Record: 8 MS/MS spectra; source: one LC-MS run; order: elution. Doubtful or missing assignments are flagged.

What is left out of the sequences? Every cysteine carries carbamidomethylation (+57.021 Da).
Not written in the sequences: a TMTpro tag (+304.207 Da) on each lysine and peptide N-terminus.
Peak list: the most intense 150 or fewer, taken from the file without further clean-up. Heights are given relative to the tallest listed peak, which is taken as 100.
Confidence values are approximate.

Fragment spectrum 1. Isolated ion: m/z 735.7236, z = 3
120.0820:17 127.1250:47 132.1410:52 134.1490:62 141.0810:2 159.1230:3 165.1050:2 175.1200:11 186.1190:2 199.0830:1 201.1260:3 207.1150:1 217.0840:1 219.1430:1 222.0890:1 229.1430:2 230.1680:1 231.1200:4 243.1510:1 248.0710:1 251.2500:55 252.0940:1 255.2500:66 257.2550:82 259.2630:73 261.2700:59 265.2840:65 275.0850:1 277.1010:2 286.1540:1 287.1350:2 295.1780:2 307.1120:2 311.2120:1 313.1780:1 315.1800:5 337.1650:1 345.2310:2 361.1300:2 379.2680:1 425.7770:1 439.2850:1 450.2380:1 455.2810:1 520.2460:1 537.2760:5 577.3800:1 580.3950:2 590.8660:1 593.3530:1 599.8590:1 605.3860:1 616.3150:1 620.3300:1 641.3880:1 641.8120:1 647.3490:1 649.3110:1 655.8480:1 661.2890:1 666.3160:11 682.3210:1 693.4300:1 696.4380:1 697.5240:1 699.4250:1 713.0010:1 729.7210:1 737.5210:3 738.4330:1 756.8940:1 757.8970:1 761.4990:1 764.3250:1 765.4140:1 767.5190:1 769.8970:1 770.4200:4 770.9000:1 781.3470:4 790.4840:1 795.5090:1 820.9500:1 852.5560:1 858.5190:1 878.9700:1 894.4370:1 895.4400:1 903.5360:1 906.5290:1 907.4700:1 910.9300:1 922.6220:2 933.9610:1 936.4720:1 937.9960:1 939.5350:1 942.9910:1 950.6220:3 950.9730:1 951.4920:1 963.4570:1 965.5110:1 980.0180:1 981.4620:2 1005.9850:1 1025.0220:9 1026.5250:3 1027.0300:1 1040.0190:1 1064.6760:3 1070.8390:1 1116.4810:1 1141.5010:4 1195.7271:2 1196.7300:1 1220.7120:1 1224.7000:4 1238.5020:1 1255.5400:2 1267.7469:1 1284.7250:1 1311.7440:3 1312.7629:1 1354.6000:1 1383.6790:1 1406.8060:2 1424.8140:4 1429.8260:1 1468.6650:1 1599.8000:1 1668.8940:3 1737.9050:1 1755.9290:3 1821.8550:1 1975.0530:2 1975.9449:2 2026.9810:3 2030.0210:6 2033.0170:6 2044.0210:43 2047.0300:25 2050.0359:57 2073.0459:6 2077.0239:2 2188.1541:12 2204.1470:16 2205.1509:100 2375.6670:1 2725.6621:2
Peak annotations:
120.0820 → imm(F)
127.1250 → tag reporter
132.1410 → tag reporter
134.1490 → tag reporter
175.1200 → y1
286.1540 → y2-NH3
450.2380 → y3
520.2460 → y4-NH3
537.2760 → y4
666.3160 → y5
729.7210 → precursor-H2O^3
737.5210 → b1
764.3250 → y6-NH3
770.4200 → b8^2
781.3470 → y6
894.4370 → y7
895.4400 → y7+i
922.6220 → a3
942.9910 → b11-H2O^2
950.6220 → b3
963.4570 → y8-H2O
981.4620 → y8
1064.6760 → b4
1141.5010 → y9
1224.7000 → b5
1238.5020 → y10-NH3
1255.5400 → y10
1311.7440 → b6
1354.6000 → y11
1406.8060 → b7-H2O
1424.8140 → b7
1468.6650 → y12
1668.8940 → b9
1737.9050 → b10-H2O
1755.9290 → b10
2205.1509 → precursor
Proposed sequence: KNVNCSIDESFQR - 0.90
Chemical formula: C81[13C]14H155N23[15N]4O30S
Theoretical neutral mass: 2204.1505 Da
Bonds covered: 11 of 12

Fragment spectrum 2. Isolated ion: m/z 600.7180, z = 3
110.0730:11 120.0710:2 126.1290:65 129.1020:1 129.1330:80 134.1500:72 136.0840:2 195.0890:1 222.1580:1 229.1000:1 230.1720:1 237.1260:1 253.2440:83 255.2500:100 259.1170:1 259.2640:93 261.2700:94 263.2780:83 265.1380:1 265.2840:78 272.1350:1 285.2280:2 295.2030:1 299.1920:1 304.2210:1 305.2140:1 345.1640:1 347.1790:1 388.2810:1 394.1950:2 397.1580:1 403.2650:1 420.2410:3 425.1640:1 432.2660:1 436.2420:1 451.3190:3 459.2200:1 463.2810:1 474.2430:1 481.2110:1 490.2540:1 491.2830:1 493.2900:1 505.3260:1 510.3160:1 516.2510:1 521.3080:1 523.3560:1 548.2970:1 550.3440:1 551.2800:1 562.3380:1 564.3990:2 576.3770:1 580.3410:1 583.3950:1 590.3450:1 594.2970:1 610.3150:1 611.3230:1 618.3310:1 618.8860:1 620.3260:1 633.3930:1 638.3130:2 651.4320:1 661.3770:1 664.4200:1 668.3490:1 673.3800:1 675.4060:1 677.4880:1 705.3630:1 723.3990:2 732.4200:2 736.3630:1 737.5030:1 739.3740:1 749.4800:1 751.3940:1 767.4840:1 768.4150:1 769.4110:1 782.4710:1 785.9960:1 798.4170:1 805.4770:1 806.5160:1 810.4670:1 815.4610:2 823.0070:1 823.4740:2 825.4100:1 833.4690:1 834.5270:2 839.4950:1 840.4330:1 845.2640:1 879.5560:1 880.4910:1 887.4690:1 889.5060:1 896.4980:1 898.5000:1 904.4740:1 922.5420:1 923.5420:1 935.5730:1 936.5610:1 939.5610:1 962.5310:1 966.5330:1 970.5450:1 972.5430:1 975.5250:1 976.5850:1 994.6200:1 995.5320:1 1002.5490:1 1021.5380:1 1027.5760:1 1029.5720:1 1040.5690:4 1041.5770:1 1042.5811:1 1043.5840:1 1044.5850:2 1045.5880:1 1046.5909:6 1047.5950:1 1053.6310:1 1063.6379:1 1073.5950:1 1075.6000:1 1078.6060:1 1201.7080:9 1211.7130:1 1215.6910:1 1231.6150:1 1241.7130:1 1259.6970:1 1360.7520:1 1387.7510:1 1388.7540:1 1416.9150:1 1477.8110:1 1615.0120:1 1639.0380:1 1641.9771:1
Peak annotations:
126.1290 → tag reporter
129.1330 → tag reporter
134.1500 → tag reporter
305.2140 → tag ion
451.3190 → y1
562.3380 → b4^2
564.3990 → y2
618.8860 → b5^2
675.4060 → b6^2
677.4880 → y3
806.5160 → y4
994.6200 → b3
Proposed sequence: QEKEIIK - 0.40 / KQEELLK - 0.20
Different peptides fit this precursor.

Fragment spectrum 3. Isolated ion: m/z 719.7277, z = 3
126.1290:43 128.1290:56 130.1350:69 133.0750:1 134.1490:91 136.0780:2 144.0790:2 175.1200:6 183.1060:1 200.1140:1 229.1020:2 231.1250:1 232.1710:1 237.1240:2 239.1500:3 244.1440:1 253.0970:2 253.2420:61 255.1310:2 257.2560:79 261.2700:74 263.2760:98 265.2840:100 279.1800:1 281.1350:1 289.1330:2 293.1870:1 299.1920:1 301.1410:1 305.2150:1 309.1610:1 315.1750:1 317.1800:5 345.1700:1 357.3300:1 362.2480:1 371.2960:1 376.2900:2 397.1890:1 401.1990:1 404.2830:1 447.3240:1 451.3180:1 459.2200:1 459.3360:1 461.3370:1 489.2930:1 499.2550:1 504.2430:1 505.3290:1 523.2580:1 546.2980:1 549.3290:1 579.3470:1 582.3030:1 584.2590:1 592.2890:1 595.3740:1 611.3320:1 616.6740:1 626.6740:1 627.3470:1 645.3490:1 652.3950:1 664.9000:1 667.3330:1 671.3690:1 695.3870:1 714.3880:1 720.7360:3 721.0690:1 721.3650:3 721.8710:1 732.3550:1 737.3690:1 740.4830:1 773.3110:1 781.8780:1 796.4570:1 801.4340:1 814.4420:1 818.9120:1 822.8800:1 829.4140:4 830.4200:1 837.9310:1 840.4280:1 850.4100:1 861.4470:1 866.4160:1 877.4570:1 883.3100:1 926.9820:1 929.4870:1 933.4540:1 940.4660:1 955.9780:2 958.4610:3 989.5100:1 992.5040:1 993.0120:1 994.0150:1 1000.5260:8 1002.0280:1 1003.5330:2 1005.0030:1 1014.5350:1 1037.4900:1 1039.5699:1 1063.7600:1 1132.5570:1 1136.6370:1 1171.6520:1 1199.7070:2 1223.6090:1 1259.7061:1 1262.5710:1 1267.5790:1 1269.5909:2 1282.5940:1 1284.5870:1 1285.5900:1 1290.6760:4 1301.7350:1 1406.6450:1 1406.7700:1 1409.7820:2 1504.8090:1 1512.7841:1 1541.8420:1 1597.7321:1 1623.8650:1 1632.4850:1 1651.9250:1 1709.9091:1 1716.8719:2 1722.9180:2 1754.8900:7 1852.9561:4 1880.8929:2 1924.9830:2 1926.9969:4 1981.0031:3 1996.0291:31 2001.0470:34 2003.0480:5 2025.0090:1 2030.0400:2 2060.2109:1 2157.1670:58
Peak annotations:
126.1290 → tag reporter
128.1290 → tag reporter
130.1350 → tag reporter
134.1490 → tag reporter
175.1200 → y1
305.2150 → tag ion
376.2900 → a1
404.2830 → b1
505.3290 → b2
546.2980 → y6
652.3950 → b3
664.9000 → b6^2
732.3550 → y8
829.4140 → y9
830.4200 → y9+i
877.4570 → y14^2
940.4660 → y10-H2O
958.4610 → y10
1199.7070 → b5
Proposed sequence: VTFKDEPGEGSGVAR - 0.90
Chemical formula: C82[13C]14H155N21[15N]4O30
Theoretical neutral mass: 2156.1723 Da
Bonds covered: 8 of 14

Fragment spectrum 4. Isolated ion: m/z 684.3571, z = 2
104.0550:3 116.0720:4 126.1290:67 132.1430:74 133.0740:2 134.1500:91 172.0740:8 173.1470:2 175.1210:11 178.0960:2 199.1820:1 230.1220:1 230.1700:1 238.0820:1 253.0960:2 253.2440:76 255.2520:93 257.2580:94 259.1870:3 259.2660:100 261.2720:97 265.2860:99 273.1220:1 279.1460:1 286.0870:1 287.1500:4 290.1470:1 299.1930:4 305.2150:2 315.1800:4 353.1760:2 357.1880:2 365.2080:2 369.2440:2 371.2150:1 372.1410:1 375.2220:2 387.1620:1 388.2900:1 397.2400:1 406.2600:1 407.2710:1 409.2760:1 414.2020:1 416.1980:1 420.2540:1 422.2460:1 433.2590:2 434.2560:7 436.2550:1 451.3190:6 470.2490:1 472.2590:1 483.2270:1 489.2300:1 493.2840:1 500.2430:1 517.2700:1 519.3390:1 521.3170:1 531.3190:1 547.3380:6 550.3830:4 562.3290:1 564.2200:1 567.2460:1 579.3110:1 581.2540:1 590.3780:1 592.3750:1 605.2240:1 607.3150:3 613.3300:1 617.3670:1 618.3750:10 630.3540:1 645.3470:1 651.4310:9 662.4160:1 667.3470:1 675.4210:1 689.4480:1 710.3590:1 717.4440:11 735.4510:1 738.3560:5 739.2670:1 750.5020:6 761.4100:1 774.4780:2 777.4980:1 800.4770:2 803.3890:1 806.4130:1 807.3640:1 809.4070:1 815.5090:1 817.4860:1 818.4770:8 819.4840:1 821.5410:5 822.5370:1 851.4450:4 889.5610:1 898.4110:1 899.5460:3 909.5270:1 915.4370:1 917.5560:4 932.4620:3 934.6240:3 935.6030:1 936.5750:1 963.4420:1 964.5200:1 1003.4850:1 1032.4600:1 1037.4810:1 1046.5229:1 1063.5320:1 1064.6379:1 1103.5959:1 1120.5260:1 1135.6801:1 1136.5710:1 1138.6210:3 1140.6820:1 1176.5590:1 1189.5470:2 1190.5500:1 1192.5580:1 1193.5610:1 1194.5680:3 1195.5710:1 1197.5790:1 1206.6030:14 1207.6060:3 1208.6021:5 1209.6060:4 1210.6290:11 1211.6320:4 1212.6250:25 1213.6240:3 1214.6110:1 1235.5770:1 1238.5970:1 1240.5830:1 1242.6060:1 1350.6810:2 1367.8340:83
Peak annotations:
104.0550 → imm(M)
126.1290 → tag reporter
132.1430 → tag reporter
134.1500 → tag reporter
175.1210 → y1
273.1220 → y2-NH3
290.1470 → y2
305.2150 → tag ion
387.1620 → y3-NH3
436.2550 → b1
500.2430 → y4-NH3
517.2700 → y4
607.3150 → b3
613.3300 → y5-NH3
630.3540 → y5
710.3590 → a4
738.3560 → b4
761.4100 → y6
851.4450 → b5
915.4370 → y8-NH3
932.4620 → y8
964.5200 → b6
1176.5590 → b8-NH3
Proposed sequence: MNGMLLNDR - 0.90
Chemical formula: C50[13C]7H99N15[15N]2O17S2
Theoretical neutral mass: 1366.7022 Da
Bonds covered: 7 of 8
Likely interfering peptide: EIAVTVK, 2+, precursor 684.44. Ions: y1 451.3190, b2 547.3380, y2 550.3830, b3 618.3750, y3 651.4310, b4 717.4440, y4 750.5020, y5 821.5410, b6 917.5560, y6 934.6240

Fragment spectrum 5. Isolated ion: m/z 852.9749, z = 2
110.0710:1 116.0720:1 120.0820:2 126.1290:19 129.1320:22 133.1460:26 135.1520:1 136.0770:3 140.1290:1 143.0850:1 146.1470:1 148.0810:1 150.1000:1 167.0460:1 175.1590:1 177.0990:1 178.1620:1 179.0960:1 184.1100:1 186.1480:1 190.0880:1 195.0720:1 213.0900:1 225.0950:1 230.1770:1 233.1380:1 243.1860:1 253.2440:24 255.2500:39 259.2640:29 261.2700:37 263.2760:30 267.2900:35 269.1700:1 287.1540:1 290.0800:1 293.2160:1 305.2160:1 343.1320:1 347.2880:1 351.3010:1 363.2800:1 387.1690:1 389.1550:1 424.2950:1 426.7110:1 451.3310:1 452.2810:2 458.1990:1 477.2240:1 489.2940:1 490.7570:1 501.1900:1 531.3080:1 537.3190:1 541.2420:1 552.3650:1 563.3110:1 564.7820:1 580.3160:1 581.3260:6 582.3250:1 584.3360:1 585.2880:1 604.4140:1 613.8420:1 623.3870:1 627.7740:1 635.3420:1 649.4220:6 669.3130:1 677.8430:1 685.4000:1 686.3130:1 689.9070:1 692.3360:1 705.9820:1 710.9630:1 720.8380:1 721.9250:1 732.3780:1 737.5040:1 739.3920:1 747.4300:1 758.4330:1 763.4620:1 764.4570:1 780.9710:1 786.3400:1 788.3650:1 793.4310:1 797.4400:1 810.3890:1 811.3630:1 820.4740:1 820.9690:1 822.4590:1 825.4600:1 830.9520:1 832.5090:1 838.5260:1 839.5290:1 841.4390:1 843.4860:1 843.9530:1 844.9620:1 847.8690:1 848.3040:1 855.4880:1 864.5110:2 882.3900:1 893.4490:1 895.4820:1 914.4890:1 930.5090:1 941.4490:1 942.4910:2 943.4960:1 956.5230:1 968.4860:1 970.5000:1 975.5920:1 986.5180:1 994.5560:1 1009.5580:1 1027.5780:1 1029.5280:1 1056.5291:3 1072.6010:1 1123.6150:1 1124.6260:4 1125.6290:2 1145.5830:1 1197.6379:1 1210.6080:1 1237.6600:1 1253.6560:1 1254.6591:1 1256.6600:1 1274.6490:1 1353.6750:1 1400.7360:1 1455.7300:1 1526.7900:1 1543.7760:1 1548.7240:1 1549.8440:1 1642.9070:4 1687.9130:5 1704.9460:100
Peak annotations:
120.0820 → imm(F)
126.1290 → tag reporter
129.1320 → tag reporter
133.1460 → tag reporter
135.1520 → tag reporter
136.0770 → imm(Y)
305.2160 → tag ion
452.2810 → b1
552.3650 → y2
563.3110 → b2-H2O
581.3260 → b2
582.3250 → b2+i
649.4220 → y3
763.4620 → y4
841.4390 → b4
864.5110 → y5
914.4890 → a5
942.4910 → b5
943.4960 → b5+i
1009.5580 → y6-H2O
1027.5780 → y6
1056.5291 → b6
1124.6260 → y7
1125.6290 → y7+i
1253.6560 → y8
1254.6591 → y8+i
1704.9460 → precursor
Proposed sequence: FEPYTNPTK - 0.90
Chemical formula: C67[13C]14H123N13[15N]4O22
Theoretical neutral mass: 1703.9380 Da
Bonds covered: 7 of 8

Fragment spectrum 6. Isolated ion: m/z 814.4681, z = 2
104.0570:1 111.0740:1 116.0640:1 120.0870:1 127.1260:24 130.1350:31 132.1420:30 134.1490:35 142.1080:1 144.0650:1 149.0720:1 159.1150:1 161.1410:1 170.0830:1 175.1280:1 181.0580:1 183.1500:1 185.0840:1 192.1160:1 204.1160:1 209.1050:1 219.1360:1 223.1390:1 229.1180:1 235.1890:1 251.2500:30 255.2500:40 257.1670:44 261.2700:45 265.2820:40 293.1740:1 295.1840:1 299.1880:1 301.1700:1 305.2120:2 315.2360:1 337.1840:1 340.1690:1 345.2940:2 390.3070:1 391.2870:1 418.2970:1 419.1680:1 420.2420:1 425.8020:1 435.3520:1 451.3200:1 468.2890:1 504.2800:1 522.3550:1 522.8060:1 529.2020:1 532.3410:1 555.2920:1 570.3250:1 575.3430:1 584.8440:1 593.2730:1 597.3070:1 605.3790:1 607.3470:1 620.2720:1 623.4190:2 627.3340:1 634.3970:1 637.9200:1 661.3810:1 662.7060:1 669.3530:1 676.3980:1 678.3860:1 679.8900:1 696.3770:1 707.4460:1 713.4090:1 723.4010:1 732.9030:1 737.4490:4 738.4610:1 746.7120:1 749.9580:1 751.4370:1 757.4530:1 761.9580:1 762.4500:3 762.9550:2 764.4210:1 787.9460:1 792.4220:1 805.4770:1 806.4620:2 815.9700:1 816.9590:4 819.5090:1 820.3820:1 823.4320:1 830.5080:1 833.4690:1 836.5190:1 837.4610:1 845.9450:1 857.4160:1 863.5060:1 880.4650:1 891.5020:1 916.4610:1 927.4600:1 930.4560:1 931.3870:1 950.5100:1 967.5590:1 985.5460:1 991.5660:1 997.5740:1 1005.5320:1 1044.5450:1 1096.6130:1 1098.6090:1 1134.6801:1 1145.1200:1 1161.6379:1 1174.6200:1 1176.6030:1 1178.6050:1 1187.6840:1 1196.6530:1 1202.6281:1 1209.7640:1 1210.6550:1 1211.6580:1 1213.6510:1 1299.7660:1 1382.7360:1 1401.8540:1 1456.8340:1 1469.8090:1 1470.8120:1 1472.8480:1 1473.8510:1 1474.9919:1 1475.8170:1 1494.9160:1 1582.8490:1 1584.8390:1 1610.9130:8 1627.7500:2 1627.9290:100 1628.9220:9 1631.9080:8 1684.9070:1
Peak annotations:
127.1260 → tag reporter
130.1350 → tag reporter
132.1420 → tag reporter
134.1490 → tag reporter
305.2120 → tag ion
390.3070 → a1
418.2970 → b1
451.3200 → y1
522.3550 → y2
532.3410 → b2
597.3070 → y8-NH3^2
661.3810 → b3
737.4490 → y4
792.4220 → b4
805.4770 → precursor-H2O^2
836.5190 → y5
891.5020 → b5
967.5590 → y6
1005.5320 → b6
1096.6130 → y7
1210.6550 → y8
1211.6580 → y8+i
1627.9290 → precursor
1628.9220 → precursor+i
Proposed sequence: INEMVNTAK - 0.90
Chemical formula: C58[13C]14H124N14[15N]4O21S
Theoretical neutral mass: 1626.9260 Da
Bonds covered: 8 of 8
Protein's organism: Cricetulus griseus

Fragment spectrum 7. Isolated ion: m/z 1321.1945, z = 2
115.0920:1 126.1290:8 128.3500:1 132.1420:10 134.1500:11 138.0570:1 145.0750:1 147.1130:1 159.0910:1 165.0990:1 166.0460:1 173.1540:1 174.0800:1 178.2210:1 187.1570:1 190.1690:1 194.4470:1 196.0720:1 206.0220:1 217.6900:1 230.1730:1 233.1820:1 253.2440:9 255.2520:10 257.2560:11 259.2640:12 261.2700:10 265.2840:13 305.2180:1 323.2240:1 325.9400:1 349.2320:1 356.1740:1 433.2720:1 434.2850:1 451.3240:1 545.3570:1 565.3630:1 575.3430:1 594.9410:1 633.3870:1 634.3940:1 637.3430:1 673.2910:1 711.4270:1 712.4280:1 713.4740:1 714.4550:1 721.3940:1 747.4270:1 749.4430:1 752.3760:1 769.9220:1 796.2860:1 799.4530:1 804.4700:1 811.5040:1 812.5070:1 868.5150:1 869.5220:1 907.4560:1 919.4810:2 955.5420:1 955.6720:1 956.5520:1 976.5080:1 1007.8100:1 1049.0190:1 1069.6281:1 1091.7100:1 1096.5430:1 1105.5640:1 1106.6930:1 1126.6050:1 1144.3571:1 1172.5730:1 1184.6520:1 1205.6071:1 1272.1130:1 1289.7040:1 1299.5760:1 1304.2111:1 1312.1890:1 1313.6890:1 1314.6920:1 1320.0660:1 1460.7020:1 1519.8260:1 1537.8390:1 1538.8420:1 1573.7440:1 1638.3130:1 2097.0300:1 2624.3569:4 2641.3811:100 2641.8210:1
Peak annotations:
126.1290 → tag reporter
132.1420 → tag reporter
134.1500 → tag reporter
159.0910 → imm(W)
433.2720 → b1
434.2850 → y1-NH3
451.3240 → y1
565.3630 → y2
633.3870 → b3
712.4280 → y3
747.4270 → b4
811.5040 → y4
812.5070 → y4+i
868.5150 → y5
919.4810 → b6
955.5420 → y6
1096.5430 → y17-NH3^2
1105.5640 → b7
1312.1890 → precursor-H2O^2
1519.8260 → y11-NH3
1573.7440 → b11
2641.3811 → precursor
Proposed sequence: QLSNGDWPQENISGVFNK - 0.60

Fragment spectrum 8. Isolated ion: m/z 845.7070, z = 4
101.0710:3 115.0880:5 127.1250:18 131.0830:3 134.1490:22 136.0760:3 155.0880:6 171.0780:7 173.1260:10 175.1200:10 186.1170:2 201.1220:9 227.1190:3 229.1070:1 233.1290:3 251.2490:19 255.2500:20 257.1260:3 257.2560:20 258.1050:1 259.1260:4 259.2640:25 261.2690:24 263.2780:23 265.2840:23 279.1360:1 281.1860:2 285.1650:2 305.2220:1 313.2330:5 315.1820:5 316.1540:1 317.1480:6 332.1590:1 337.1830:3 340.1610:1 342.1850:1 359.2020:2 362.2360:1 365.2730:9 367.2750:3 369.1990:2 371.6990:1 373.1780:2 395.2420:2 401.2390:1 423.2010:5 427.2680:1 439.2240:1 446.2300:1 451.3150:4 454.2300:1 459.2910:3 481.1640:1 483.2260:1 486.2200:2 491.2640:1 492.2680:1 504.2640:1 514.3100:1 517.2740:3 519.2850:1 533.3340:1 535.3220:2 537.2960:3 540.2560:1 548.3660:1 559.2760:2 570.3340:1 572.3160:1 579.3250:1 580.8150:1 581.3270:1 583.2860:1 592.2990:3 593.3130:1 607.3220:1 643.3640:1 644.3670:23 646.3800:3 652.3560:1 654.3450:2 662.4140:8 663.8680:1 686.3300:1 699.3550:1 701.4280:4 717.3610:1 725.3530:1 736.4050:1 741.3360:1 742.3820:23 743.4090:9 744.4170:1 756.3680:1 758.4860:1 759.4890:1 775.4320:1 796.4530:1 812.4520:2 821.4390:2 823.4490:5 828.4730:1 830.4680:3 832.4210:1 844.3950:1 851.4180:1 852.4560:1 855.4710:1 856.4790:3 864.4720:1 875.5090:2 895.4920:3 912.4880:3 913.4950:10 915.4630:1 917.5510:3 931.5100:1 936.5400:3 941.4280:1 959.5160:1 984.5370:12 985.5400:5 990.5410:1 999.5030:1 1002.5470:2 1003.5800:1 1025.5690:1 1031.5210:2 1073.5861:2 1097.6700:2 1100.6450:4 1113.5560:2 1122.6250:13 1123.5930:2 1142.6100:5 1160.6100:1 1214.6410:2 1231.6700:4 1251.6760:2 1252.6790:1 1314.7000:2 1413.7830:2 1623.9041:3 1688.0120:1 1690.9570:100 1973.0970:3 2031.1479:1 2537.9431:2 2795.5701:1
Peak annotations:
101.0710 → imm(Q)
127.1250 → tag reporter
134.1490 → tag reporter
175.1200 → y1
359.2020 → y3
362.2360 → b1
371.6990 → y7^2
446.2300 → y4
459.2910 → b2
486.2200 → internal DLQE
517.2740 → y5
644.3670 → b4
725.3530 → y7-NH3
742.3820 → y7
812.4520 → b6-H2O
830.4680 → b6
852.4560 → y16-NH3^2
855.4710 → y8
912.4880 → y9
913.4950 → b7-H2O
931.5100 → b7
984.5370 → b8-H2O
985.5400 → b8-H2O+i
1002.5470 → b8
1025.5690 → y10
1073.5861 → b9
1122.6250 → y11
1142.6100 → b10-H2O
1160.6100 → b10
1214.6410 → b11-NH3
1231.6700 → b11
1251.6760 → y12
1252.6790 → y12+i
1413.7830 → b13-H2O
Proposed sequence: GPGQVSTAASALSLDLQEVEPLGLPQASPSR - 0.99
Chemical formula: C140[13C]7H244N38[15N]2O50
Theoretical neutral mass: 3378.7956 Da
Bonds covered: 19 of 30

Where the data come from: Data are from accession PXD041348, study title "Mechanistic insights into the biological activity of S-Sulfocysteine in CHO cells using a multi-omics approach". The sample under study is from Cricetulus griseus. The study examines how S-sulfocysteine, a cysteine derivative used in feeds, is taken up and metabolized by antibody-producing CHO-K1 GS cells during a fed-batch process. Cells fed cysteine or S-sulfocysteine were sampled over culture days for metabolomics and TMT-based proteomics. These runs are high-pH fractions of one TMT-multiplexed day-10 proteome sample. Recorded for this sample: run type: fraction series; strain: CHO-K1 GS; material: cells; extract: tryptic peptides, high pH reversed-phase fraction; fraction: fraction 3. Enzyme used for proteolysis: trypsin. MS instrument: timsTOF Pro.